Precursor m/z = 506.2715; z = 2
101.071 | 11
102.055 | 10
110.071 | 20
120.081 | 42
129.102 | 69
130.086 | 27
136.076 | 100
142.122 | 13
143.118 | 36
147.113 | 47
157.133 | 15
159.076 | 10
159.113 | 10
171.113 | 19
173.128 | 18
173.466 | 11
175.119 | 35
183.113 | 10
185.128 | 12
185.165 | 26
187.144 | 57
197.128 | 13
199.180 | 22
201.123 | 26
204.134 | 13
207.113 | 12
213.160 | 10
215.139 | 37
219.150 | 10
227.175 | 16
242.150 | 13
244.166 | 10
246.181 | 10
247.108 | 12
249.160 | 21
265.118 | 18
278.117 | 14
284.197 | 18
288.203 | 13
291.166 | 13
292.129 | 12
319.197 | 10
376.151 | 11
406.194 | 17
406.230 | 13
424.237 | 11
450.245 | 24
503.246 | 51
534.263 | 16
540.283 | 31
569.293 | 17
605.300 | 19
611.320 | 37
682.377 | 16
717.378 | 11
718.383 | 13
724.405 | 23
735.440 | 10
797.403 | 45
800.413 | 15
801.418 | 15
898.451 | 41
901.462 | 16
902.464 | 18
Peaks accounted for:
- y1-18, 129.102
- y1-17, 130.086
- imm Y, 136.076
- y1, 147.113
- a2, 187.144
- b2-18, 197.128
- y2-17, 201.123
- b2, 215.139
- y3, 319.197
- y4, 406.230
- y5, 569.293
- y6, 682.377
- y7, 797.403
- y8, 898.451
Putative peptide: ITDLYSTAK
How sure: 99%
Modified residues: none
Monoisotopic mass: 1010.5284 Da
Precursor mass error: +0.0 ppm
Share of listed intensity explained: 37%
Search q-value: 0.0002
Precursor neutral mass: 1010.528 Da

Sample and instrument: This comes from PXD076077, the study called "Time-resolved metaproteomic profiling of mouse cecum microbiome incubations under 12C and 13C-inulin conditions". Enzymatic digestion was performed using trypsin. Recorded with HCD fragmentation (instrument: Orbitrap Fusion).